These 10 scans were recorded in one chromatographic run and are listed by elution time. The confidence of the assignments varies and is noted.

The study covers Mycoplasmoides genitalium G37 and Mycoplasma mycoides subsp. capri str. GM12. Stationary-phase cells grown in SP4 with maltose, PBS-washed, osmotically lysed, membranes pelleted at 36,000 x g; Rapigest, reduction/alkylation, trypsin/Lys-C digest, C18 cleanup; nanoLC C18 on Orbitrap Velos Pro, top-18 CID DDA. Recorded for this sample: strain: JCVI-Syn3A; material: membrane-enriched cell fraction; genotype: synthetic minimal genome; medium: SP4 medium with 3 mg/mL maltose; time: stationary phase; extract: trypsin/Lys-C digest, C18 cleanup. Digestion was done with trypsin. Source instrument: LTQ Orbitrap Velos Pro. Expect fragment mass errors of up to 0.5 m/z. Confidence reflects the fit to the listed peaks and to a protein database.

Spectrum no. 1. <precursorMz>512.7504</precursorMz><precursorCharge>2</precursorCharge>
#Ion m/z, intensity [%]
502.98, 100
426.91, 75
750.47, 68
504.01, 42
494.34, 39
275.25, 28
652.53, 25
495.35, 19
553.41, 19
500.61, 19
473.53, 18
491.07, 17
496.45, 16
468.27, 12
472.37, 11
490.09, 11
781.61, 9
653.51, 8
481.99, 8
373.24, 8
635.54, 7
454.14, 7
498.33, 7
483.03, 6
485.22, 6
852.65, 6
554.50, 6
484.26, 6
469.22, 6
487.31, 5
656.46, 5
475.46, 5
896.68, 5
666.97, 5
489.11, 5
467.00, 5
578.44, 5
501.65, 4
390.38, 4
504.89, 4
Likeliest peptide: GN[+0.9840]AEVYDKK - 99%
Explained peaks:
mz,ion
275.25,y2
373.24,b4
390.38,y3
426.91,y7++
472.37,b5
553.41,y4
554.50,y4 isotope
652.53,y5
653.51,y5 isotope
750.47,b7
781.61,y6
852.65,y7

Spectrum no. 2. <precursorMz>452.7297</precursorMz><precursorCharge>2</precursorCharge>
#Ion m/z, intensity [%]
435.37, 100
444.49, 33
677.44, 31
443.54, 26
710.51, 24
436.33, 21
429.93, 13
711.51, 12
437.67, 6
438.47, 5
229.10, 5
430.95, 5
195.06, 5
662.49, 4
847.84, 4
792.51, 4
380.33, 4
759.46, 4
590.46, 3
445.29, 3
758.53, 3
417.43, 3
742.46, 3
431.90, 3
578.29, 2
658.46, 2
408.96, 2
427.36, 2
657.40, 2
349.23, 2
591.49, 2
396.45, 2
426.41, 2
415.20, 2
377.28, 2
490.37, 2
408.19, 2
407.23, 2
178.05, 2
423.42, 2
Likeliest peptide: GHGEYITK - 55%; alternatively something unlisted - 45%
Explained peaks:
mz,ion
195.06,b2
443.54,p-H2O++
657.40,b6
710.51,y6
711.51,y6 isotope
758.53,b7

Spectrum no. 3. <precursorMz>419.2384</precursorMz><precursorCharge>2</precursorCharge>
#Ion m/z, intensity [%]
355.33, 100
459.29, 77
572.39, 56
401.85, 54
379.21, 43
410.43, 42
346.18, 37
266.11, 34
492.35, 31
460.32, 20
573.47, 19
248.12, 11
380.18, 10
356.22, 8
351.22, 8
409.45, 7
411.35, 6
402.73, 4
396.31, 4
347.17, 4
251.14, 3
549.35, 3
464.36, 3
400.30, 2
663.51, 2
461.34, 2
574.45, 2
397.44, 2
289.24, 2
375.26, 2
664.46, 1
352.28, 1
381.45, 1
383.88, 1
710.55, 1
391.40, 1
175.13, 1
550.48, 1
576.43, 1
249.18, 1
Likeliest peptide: GAHIIGNR - 99%
Explained peaks:
mz,ion
175.13,y1
248.12,b3-H2O
266.11,b3
346.18,y3
351.22,a4
355.33,y6++
379.21,b4
380.18,b4 isotope
410.43,p-H2O++
459.29,y4
460.32,y4 isotope
464.36,a5
492.35,b5
549.35,b6
550.48,b6 isotope
572.39,y5
573.47,y5 isotope
663.51,b7

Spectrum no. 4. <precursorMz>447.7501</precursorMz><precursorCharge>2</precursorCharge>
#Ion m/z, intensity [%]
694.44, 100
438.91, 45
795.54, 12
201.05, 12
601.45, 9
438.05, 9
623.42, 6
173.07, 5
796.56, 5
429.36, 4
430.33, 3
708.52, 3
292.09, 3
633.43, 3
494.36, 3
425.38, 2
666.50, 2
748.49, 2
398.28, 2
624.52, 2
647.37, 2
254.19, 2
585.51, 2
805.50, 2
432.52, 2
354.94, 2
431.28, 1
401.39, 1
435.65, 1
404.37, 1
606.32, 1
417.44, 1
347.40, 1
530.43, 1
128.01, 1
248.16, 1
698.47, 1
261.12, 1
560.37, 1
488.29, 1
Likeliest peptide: VTAEFVTK - 99%
Explained peaks:
mz,ion
173.07,a2
201.05,b2
398.28,y7++
438.91,p-H2O++
494.36,y4
623.42,y5
624.52,y5 isotope
694.44,y6
748.49,b7
795.54,y7
796.56,y7 isotope

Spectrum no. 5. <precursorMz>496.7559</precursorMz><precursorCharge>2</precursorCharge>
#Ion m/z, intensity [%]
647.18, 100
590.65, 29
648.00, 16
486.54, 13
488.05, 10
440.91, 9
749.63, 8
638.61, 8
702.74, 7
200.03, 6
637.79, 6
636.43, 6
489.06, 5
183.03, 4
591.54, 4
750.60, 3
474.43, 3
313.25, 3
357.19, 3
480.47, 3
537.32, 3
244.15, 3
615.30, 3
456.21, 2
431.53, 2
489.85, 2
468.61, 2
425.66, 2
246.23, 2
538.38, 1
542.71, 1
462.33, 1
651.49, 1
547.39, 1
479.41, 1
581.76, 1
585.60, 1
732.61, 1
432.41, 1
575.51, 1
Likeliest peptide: [+57.0215]-GELVEFNK - 35%; alternatively something unlisted - 65%
Explained peaks:
mz,ion
357.19,b3
456.21,b4
488.05,p-H2O++
537.32,y4
538.38,y4 isotope
636.43,y5
749.63,y6
750.60,y6 isotope

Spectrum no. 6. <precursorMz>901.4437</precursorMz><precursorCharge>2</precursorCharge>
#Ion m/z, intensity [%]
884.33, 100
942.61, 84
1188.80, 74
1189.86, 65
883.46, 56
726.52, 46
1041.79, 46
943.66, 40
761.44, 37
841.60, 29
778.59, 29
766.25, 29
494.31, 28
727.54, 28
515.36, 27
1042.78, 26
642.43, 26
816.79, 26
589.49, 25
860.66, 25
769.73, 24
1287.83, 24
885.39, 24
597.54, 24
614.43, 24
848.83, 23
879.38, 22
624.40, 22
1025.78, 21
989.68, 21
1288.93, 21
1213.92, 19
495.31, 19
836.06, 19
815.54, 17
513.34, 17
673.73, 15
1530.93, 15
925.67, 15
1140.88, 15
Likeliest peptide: [+57.0215]-LTGGEVFVTDHTNAQR - 85%; alternatively something unlisted - 15%
Explained peaks:
mz,ion
515.36,b5
589.49,y5
614.43,b6
726.52,y6
727.54,y6 isotope
761.44,b7
766.25,y14++
816.79,y15++
841.60,y7
860.66,b8
925.67,y8-NH3
942.61,y8
943.66,y8 isotope
1041.79,y9
1042.78,y9 isotope
1188.80,y10
1189.86,y10 isotope
1287.83,y11
1288.93,y11 isotope
1530.93,y14

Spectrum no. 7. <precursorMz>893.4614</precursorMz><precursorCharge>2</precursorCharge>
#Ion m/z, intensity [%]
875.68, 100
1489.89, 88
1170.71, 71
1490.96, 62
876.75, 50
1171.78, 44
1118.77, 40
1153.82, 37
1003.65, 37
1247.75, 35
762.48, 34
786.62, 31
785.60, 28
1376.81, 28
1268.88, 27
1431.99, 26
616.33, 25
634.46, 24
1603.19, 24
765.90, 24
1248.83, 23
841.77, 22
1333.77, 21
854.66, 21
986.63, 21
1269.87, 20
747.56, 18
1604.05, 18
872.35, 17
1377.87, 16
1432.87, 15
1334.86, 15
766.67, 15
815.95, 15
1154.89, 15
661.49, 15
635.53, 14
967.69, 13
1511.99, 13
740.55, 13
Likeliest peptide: GVVVYDGEINSLQHQK - 85%; alternatively something unlisted - 15%
Explained peaks:
mz,ion
740.55,y6
854.66,y7
967.69,y8
1153.82,y10
1154.89,y10 isotope
1268.88,y11
1269.87,y11 isotope
1431.99,y12
1432.87,y12 isotope
1511.99,b14

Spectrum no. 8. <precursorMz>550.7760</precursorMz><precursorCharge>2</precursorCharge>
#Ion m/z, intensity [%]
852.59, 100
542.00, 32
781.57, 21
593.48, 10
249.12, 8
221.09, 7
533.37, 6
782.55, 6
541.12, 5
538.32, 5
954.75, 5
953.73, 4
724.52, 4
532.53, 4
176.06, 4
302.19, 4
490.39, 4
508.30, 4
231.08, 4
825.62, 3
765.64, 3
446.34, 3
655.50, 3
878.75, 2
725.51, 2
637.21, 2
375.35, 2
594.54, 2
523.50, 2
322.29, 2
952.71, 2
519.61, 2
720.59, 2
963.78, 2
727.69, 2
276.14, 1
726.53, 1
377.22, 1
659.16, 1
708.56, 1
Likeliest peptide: FTAGMFAVEK - 99%
Explained peaks:
mz,ion
231.08,b2-H2O
249.12,b2
302.19,b3-H2O
375.35,y3
446.34,y4
490.39,b5-H2O
508.30,b5
542.00,p-H2O++
593.48,y5
594.54,y5 isotope
655.50,b6
724.52,y6
725.51,y6 isotope
781.57,y7
782.55,y7 isotope
825.62,b8
852.59,y8
953.73,y9
954.75,b9

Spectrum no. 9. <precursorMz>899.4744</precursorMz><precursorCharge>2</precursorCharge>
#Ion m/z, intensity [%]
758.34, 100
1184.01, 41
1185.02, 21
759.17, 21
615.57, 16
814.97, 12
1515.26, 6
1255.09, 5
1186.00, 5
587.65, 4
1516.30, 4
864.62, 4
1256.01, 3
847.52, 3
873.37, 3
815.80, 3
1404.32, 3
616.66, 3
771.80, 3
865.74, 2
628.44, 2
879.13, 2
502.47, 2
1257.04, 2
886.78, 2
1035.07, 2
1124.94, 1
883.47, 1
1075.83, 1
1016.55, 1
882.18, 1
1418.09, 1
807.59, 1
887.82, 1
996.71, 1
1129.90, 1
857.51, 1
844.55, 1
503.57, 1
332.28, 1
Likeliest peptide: GLLPYAPSLDTAGFFTK - 50%; alternatively something unlisted - 50%
Explained peaks:
mz,ion
587.65,a6
615.57,b6
616.66,b6 isotope
758.34,y14++
771.80,y7
1184.01,y11
1185.02,y11 isotope
1255.09,y12
1256.01,y12 isotope

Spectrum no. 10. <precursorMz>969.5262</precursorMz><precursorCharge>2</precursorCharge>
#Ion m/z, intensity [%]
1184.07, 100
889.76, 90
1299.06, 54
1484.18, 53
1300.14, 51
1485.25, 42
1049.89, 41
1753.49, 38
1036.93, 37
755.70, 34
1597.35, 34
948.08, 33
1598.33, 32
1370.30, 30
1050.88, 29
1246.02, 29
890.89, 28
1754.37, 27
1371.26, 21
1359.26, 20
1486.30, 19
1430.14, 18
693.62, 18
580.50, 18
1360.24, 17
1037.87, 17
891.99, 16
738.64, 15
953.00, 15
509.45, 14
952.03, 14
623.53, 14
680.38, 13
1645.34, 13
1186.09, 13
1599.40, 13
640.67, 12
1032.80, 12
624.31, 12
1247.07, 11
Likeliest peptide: [+57.0215]-KGVINADFFPVLAGSAFK - 55%; alternatively K[+57.0215]GVINADFFPVLAGSAFK - 5%; alternatively something unlisted - 40%
Same sequence; the site is what is uncertain.
Explained peaks under the best match:
mz,ion
509.45,y5
580.50,y6
623.53,b6-NH3
640.67,b6
693.62,y7
738.64,b7-NH3
755.70,b7
889.76,y9
890.89,y9 isotope
1032.80,b9-NH3
1036.93,y10
1037.87,y10 isotope
1049.89,b9
1050.88,b9 isotope
1184.07,y11
1246.02,b11
1247.07,b11 isotope
1299.06,y12
1300.14,y12 isotope
1430.14,b13
1484.18,y14
1485.25,y14 isotope
1645.34,b16